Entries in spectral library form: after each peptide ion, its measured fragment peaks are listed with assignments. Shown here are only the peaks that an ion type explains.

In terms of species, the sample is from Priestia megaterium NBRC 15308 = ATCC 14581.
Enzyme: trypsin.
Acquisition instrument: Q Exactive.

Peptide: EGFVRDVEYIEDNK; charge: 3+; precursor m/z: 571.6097
120.081/523 immonium F
129.102/602 y1-H2O+
130.086/167 y1-NH3+
136.076/999 immonium Y
147.113/156 y1+
169.061/111 b2-H2O+
187.071/27 b2+
215.139/64 int IE-CO
243.134/94 int IE
244.128/167 y2-NH3+
249.159/261 int YI-CO
261.155/654 y2+
272.135/143 int RD
277.155/53 int YI
316.129/43 b3-H2O+
358.166/39 y3-H2O+
359.158/54 y3-NH3+
371.203/99 int VRD
376.181/177 y3+
415.197/57 b4-H2O+
487.215/259 y4-H2O+
500.244/106 int RDVE
505.228/286 y4+
618.311/251 y5+
686.324/903 b6-H2O+
704.328/54 b6+
781.371/179 y6+
785.396/215 b7-H2O+
914.436/535 b8-H2O+
932.444/50 b8+
1077.498/80 b9-H2O+
Assignment confidence: confident, 99%

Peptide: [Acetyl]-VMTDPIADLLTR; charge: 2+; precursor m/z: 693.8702
104.053/999 immonium M
114.091/54 a1+
142.086/35 b1+
158.092/25 y1-NH3+
175.119/145 y1+
183.149/206 int PI-CO
185.093/23 int DP-CO
205.100/62 int MT-CO
211.144/75 int PI
213.087/51 int DP
215.084/188 int MT-H2O
233.095/26 int MT
259.139/24 y2-NH3+
273.127/109 b2+
276.166/93 y2+
282.181/24 int PIA
330.111/217 int MTD-H2O
348.122/65 int MTD
356.163/45 b3-H2O+
374.173/23 b3+
389.250/63 y3+
397.207/69 int DPIA
449.772/44 y8++
471.187/15 b4-H2O+
502.334/309 y4+
617.360/108 y5+
688.398/301 y6+
801.480/65 y7+
881.508/11 y8-NH3+
898.534/545 y8+
1013.564/19 y9+
Assignment confidence: confident, 99%

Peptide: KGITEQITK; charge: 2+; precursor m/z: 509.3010
74.061/40 immonium T
84.045/98 immonium E-H2O
84.081/999 immonium K-NH3
86.097/170 immonium L/I
101.071/32 immonium Q
101.107/33 a1+
102.055/44 immonium E
129.102/614 y1-H2O+
130.086/108 y1-NH3+
147.113/129 y1+
168.113/23 b2-H2O+
169.097/49 b2-NH3+
186.123/27 b2+
230.149/39 y2-H2O+
248.160/91 y2+
281.197/15 b3-H2O+
282.181/15 b3-NH3+
299.208/13 b3+
359.155/42 int TEQ
361.243/29 y3+
382.244/16 b4-H2O+
489.306/14 y4+
640.330/13 b6-NH3+
657.353/28 b6+
719.391/32 y6+
770.432/19 b7+
889.497/45 y8+
1017.589/32 parent+
Assignment confidence: confident, 99%